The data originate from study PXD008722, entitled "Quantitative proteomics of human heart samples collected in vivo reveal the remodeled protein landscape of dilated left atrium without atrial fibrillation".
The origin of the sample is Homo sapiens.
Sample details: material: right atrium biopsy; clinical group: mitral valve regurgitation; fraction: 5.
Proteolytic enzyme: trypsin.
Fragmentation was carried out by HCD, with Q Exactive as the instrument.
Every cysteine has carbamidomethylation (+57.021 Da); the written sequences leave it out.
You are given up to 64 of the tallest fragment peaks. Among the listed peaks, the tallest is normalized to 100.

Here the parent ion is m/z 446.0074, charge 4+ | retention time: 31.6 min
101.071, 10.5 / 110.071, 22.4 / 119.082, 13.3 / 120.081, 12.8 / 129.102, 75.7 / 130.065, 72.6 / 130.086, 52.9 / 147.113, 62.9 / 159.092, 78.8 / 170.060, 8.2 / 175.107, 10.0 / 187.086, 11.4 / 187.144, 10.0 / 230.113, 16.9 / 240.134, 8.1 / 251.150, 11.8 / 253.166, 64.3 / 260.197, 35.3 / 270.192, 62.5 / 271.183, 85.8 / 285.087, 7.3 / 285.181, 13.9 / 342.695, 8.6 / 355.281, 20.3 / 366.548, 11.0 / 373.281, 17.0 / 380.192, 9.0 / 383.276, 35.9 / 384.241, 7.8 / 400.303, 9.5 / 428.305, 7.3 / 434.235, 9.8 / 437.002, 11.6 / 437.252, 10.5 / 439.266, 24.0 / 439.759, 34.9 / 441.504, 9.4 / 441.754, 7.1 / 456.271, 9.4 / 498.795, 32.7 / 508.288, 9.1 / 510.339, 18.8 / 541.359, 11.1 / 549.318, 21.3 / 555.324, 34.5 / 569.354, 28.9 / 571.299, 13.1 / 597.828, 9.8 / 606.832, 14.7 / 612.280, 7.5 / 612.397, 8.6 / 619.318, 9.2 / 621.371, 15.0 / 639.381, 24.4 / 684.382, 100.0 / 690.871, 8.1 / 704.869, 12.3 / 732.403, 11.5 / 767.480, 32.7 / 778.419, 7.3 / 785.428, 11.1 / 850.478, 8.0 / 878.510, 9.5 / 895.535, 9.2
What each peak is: 147.113 = y1 +K; 260.197 = y2 +L; 373.281 = y3 +L; 187.144 = y3²⁺; 510.339 = y4 +H; 639.381 = y5 +E; 767.480 = y6 +K; 384.241 = y6²⁺; 895.535 = y7 +Q; 498.795 = y8²⁺ +T; 549.318 = y9²⁺ +T; 366.548 = y9³⁺; 606.832 = y10²⁺ +D; 270.192 = b2 +LR; 383.276 = b3 +I; 569.354 = b4 +W; 285.181 = b4²⁺; 684.382 = b5 +D; 342.695 = b5²⁺; 785.428 = b6 +T; 704.869 = b11²⁺; 129.102 = y1-H2O; 130.086 = y1-NH3; 621.371 = y5-H2O; 878.510 = y7-NH3; 439.266 = y7-H2O²⁺; 439.759 = y7-NH3²⁺; 597.828 = y10-H2O²⁺; 690.871 = y11-H2O²⁺; 253.166 = b2-NH3; 355.281 = a3; 541.359 = a4; 441.504 = parent-H2O⁴⁺; 441.754 = parent-NH3⁴⁺; 230.113 = internal TQ; 251.150 = internal HL; 380.192 = internal EHL; 456.271 = internal RIW; 508.288 = internal KEHL; 571.299 = internal RIWD; 101.071 = Q immonium; 110.071 = H immonium; 159.092 = W immonium
Proposed peptide: LRIWDTTQKEHLLK, very high, 99%
PTMs: none
Formula: C81H133N23O22
Precursor error: +0.5 ppm
Matched intensity: 75%
Backbone bonds with an ion: 12 of 13
Protein's organism: Homo sapiens
Precursor neutral mass: 1780.000 Da
Order not shown by the fragments: L1-R2